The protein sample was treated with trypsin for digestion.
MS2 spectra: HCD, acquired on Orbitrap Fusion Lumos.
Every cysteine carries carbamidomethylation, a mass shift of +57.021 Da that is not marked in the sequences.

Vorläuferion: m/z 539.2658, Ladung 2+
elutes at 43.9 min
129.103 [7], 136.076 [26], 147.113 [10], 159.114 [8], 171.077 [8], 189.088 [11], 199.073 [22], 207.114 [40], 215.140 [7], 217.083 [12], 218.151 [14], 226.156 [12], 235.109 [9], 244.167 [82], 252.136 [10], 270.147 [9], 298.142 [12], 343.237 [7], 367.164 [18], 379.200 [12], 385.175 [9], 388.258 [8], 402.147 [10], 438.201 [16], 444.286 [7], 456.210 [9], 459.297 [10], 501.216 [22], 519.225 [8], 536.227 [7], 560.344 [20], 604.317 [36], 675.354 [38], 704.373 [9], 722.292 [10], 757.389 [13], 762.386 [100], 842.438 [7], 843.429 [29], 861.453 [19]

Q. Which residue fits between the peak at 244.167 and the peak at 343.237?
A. The gap is 99.070, which matches valine (V), residue mass 99.068.

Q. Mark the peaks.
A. y1 +K (147.113), y2 +P (244.167), y3 +V (343.237), y4 +T (444.286), y5 +C (604.317), y6 +A (675.354), y7 +S (762.386), y8 +V (861.453), b2 +ES (217.083), y1-18 (129.103), y2-18 (226.156), b2-18 (199.073), b3-18 (298.142), b4-18 (385.175), b5-18 (456.210), a2 (189.088)

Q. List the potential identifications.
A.
1. ESVSACTVPK (near certain, 99%)

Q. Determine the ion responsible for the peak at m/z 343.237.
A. The peak at m/z 343.237 belongs to y3, i.e. the last 3 residues (VPK), charge 1+.

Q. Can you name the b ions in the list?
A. b2.

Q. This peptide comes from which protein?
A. Chitin-binding domain protein cbd-1 (cbd-1, O45599), residues 1156 to 1165.

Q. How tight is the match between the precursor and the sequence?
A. Computed m/z 539.2659, giving -0.2 ppm error.